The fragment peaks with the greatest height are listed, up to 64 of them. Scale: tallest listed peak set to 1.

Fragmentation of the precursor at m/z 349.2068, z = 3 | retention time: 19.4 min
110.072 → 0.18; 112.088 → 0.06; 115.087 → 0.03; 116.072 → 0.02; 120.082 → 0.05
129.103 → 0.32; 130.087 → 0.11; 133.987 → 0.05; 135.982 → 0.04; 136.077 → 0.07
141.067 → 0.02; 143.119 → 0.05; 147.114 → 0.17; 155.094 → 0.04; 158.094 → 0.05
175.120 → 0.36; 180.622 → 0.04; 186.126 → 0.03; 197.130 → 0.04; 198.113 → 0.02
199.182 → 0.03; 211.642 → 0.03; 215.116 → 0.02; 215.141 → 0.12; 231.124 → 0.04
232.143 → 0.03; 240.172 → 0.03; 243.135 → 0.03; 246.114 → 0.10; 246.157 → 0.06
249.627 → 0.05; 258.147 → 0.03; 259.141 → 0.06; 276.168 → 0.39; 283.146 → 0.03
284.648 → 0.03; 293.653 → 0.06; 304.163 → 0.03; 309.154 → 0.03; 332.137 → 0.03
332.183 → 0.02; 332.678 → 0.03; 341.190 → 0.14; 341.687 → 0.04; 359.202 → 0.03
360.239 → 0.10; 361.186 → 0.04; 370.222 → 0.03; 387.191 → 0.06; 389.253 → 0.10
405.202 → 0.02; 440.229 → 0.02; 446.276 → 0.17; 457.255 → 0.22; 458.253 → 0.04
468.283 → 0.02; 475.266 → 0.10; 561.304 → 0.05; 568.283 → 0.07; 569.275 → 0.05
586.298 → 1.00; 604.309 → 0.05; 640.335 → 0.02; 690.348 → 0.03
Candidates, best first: {"KKVEDGLTR": "near certain"}
Modified residues: none
Chemical formula: C44H80N14O15
Precursor error: +5.5 ppm
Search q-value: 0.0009
Observed mass: 1044.599 Da
Fragment assignments: 112.088 is immonium R-17 | 129.103 is b2^2+ | 158.094 is y1-17 | 175.120 is y1 | 186.126 is y3-18^2+ | 240.172 is b2-17 | 259.141 is y2-17 | 276.168 is y2 | 387.191 is int DGLT | 389.253 is y3 | 446.276 is y4 | 468.283 is b4-17 | 561.304 is y5 | 640.335 is b6-17 | 690.348 is y6

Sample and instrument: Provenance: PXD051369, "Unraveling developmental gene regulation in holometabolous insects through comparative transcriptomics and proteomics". Sampled organism(s): Bombyx mori. For digestion, trypsin was used. Spectra were acquired by HCD fragmentation; the instrument was Orbitrap Exploris 480.